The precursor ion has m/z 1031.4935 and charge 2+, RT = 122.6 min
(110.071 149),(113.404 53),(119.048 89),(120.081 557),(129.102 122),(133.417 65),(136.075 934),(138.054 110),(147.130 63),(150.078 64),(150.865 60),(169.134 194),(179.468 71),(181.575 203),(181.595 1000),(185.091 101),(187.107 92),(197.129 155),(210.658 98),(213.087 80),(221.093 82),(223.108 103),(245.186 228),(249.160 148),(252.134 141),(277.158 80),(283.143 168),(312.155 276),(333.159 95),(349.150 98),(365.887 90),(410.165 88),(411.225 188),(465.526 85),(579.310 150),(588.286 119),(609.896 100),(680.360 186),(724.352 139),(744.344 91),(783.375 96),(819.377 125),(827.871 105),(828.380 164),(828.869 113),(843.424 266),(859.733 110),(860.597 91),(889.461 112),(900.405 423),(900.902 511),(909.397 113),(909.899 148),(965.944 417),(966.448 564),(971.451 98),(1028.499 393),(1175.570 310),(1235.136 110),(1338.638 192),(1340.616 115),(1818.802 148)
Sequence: VPVDPATYGQFYGGDSYII, 0.98
PTMs: none
Formula: C97H136N20O30
Mass error: -0.3 ppm
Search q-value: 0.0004
Precursor neutral mass: 2060.972 Da
Peptide ends: one end was not made by the enzyme
Order taken from the database: V1-P2, V3-D4, P5-A6, G9-Q10, G13-Y17
Assigned peaks: 245.186 = y2, 724.352 = y7, 197.129 = b2, 411.225 = b4, 579.310 = b6, 680.360 = b7, 843.424 = b8, 1028.499 = b10, 1175.570 = b11, 1338.638 = b12, 169.134 = a2, 312.155 = internal-PVD, 349.150 = internal-YGQ, 120.081 = immonium F, 136.075 = immonium Y

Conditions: Derived from Homo sapiens. The sample: material: sural nerve tissue, fresh frozen; extract: RIPA buffer then 8 M urea, Bullet Blender; dose: 10000 µg tissue. Digestion was done with trypsin. Acquired on Orbitrap Eclipse with HCD.